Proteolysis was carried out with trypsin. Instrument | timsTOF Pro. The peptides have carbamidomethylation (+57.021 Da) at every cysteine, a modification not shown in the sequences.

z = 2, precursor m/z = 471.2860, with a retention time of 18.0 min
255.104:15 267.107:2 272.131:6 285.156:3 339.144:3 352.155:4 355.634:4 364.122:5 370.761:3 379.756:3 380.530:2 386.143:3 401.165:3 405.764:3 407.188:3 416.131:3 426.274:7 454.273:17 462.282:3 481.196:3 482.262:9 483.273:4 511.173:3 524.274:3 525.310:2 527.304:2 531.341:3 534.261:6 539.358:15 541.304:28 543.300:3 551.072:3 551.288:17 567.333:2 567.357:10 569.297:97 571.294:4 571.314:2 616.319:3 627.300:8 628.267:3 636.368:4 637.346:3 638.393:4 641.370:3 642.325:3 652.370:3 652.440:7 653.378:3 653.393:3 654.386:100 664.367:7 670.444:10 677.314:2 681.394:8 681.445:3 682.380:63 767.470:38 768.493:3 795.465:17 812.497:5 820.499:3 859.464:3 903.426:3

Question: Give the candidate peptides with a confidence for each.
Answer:
  DRPLSILK [very likely, 90%]

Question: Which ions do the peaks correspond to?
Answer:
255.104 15 b2-NH3
267.107 2 none
272.131 6 b2
285.156 3 b5^2+
339.144 3 none
352.155 4 b3-NH3
355.634 4 none
364.122 5 none
370.761 3 none
379.756 3 none
380.530 2 none
386.143 3 none
401.165 3 none
405.764 3 none
407.188 3 none
416.131 3 none
426.274 7 none
454.273 17 a4
462.282 3 prec-H2O^2+
481.196 3 none
482.262 9 b4
483.273 4 none
511.173 3 none
524.274 3 none
525.310 2 none
527.304 2 none
531.341 3 none
534.261 6 none
539.358 15 none
541.304 28 a5
543.300 3 none
551.072 3 none
551.288 17 b5-H2O
567.333 2 none
567.357 10 none
569.297 97 b5
571.294 4 none
571.314 2 none
616.319 3 none
627.300 8 none
628.267 3 none
636.368 4 none
637.346 3 none
638.393 4 none
641.370 3 none
642.325 3 none
652.370 3 none
652.440 7 none
653.378 3 none
653.393 3 none
654.386 100 a6
664.367 7 b6-H2O
670.444 10 y6
677.314 2 none
681.394 8 none
681.445 3 none
682.380 63 b6
767.470 38 a7
768.493 3 none
795.465 17 b7
812.497 5 none
820.499 3 none
859.464 3 none
903.426 3 none

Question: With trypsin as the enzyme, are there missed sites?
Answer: Missed cleavages: none.

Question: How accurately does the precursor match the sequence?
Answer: Calculated m/z: 471.2926; error: -13.9 ppm.